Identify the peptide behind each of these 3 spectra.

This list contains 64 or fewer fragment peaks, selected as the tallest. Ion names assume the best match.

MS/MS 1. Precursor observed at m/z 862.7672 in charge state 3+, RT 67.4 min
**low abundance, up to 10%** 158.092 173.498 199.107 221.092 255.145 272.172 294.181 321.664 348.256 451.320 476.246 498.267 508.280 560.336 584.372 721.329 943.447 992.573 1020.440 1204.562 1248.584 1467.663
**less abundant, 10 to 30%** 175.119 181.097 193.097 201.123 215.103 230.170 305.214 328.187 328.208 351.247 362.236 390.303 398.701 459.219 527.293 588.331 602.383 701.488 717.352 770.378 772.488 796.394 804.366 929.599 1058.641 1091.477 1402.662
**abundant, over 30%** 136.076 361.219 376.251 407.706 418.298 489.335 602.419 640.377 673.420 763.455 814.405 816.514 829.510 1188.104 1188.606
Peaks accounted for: 418.298 = b1; 136.076 = imm(Y); 829.510 = b6; 673.420 = b4; 175.119 = y1; 305.214 = cleaved tag; 390.303 = a1; 804.366 = y7-CH4SO; 1402.662 = y13-CH4SO; 772.488 = b5; 1091.477 = y10-CH4SO; 602.383 = b3; 992.573 = b7; 1020.440 = y9-CH4SO; 721.329 = y6; 584.372 = b3-H2O; 158.092 = y1-NH3; 1204.562 = y11-CH4SO
Proposed sequence: (tmtpro)-IPSAVGYQPTLATDM(ox)GTMQER
Est. probability: 85%
Not ruled out: (tmtpro)-IPSAVGYQPTLATDMGTM(ox)QER (prob. 5%)
Matched intensity: 29%; Stretches of unproven order: P2-S3, Q8-M15, G16-E20

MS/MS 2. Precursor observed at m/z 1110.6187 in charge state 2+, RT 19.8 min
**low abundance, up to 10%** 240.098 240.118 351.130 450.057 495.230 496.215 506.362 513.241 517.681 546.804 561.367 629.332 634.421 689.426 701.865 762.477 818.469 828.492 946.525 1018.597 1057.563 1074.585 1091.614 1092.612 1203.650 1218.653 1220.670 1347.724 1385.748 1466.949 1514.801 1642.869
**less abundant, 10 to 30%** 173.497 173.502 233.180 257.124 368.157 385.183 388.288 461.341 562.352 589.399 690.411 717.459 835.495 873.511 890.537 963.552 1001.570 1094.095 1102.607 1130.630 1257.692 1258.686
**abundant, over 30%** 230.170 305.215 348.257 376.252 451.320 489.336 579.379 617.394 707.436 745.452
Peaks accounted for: 451.320 = y1; 376.252 = b1; 617.394 = b3; 489.336 = b2; 707.436 = y3; 305.215 = cleaved tag; 745.452 = b4; 579.379 = y2; 348.257 = a1; 1001.570 = b6; 873.511 = b5; 963.552 = y5; 835.495 = y4; 385.183 = int(QQQ); 257.124 = int(QQ); 1258.686 = b8 M+1; 690.411 = y3-NH3; 562.352 = y2-NH3; 461.341 = a2; 717.459 = a4; 589.399 = a3; 1257.692 = b8; 561.367 = y2-H2O; 1074.585 = y6-NH3; 1385.748 = b9; 946.525 = y5-NH3; 818.469 = y4-NH3; 1092.612 = y6 M+1; 1091.614 = y6; 689.426 = y3-H2O; 1347.724 = y8; 513.241 = int(QQQQ)
Proposed sequence: (tmtpro)-ALQQQQQQQQQQK(tmtpro)
Est. probability: 99%
Not ruled out: none
Matched intensity: 70%; Stretches of unproven order: none

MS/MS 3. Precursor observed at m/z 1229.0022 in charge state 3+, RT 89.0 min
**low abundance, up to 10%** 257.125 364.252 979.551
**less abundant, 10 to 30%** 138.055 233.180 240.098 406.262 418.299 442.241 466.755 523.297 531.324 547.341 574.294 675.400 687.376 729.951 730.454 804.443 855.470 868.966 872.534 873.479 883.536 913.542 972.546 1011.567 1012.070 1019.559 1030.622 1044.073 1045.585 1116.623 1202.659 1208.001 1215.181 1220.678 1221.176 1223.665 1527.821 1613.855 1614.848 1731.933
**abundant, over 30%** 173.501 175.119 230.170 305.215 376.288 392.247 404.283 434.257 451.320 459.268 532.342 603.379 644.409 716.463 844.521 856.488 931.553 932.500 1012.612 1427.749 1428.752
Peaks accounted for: 644.409 = y6; 305.215 = cleaved tag; 856.488 = y8; 175.119 = y1; 434.257 = b1; 932.500 = b5; 675.400 = b3; 547.341 = b2; 1116.623 = b7; 868.966 = b12^2; 1045.585 = b6; 730.454 = y11^2 M+1; 406.262 = a1; 729.951 = y11^2; 804.443 = b4; 531.324 = y5
Proposed sequence: (tmtpro)-ELQEQLAQQQVHVEM(ox)DVAK(tmtpro)PDLTAALR
Est. probability: 99%
Not ruled out: none
Matched intensity: 25%; Stretches of unproven order: Q8-H12, V13-D16, V17-K19, P20-D21, T23-L26

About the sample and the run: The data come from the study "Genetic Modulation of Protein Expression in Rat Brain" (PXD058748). Species: Rattus norvegicus. Sample conditions: material: whole brain. Proteolysis: trypsin. Which instrument and fragmentation? Orbitrap Fusion and HCD.